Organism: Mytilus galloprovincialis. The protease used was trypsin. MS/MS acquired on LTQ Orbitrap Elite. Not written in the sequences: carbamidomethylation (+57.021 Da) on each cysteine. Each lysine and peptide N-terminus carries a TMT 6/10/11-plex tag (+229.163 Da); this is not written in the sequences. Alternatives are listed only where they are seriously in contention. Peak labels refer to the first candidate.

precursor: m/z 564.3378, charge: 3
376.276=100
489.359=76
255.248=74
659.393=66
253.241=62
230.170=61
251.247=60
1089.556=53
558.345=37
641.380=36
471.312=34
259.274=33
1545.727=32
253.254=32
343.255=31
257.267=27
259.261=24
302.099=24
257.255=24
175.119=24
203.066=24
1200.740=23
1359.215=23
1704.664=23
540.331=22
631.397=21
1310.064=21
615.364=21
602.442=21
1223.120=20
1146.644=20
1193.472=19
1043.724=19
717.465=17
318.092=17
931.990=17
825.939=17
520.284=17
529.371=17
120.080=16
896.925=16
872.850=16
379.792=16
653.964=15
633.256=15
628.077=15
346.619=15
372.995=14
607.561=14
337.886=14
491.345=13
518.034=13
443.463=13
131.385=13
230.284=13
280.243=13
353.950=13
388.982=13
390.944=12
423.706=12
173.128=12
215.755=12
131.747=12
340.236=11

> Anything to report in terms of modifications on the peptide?
The answer is no.

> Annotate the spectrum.
y1 (376.276) | y2 (489.359) | y3 (602.442) | y4 (717.465) | b1 (343.255) | b2 (471.312) | b3 (558.345) | b4 (659.393) | b8 (1089.556) | b3-H2O (540.331) | b4-H2O (641.380) | a4 (631.397) | internal SDD (318.092) | intact tag (230.170)

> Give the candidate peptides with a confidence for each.
  LQSTISDDLIK (confidence 99%)

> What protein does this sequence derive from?
Vitellogenin domain-containing protein (MGAL_10B068583, A0A8B6DJL7), residues 1594 to 1604.

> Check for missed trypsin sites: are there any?
No site was missed.

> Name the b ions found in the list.
b1, b2, b3, b4 and b8.